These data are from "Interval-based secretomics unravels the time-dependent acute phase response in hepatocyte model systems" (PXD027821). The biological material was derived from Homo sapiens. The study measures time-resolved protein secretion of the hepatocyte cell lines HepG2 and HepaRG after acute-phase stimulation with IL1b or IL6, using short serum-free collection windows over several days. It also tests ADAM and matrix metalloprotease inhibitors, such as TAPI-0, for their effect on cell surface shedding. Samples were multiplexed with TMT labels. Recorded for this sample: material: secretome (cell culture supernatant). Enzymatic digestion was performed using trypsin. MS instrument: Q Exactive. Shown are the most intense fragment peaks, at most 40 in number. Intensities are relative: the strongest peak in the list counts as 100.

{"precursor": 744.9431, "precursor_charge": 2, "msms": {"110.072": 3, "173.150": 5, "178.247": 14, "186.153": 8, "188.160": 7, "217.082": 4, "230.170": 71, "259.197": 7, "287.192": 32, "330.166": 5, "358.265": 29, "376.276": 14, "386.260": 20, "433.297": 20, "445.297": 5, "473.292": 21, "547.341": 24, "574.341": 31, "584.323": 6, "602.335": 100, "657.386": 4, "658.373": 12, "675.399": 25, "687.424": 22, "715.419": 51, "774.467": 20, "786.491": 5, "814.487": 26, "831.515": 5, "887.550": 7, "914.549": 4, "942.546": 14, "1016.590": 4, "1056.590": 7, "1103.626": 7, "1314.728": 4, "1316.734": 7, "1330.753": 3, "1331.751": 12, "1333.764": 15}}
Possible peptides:
1. [+229.1629]-GVSEIVQNGK[+229.1629], 0.99
Formula: C59[13C]8H115N15[15N]2O20 | Calculated mass: 1487.8713 Da | Intensity explained: 88% | Measured neutral mass: 1487.872 Da | Order not shown by the fragments: none
Fragment annotation:
| m/z | ion |
|---|---|
| 376.276 | y1 |
| 433.297 | y2 |
| 547.341 | y3 |
| 675.399 | y4 |
| 774.467 | y5 |
| 887.550 | y6 |
| 1016.590 | y7 |
| 1103.626 | y8 |
| 287.192 | b1 |
| 386.260 | b2 |
| 473.292 | b3 |
| 602.335 | b4 |
| 715.419 | b5 |
| 814.487 | b6 |
| 942.546 | b7 |
| 1056.590 | b8 |
| 657.386 | y4-H2O |
| 658.373 | y4-NH3 |
| 584.323 | b4-H2O |
| 259.197 | a1 |
| 358.265 | a2 |
| 445.297 | a3 |
| 574.341 | a4 |
| 687.424 | a5 |
| 786.491 | a6 |
| 914.549 | a7 |
| 217.082 | internal-SE |
| 330.166 | internal-SEI |
| 230.170 | intact tag |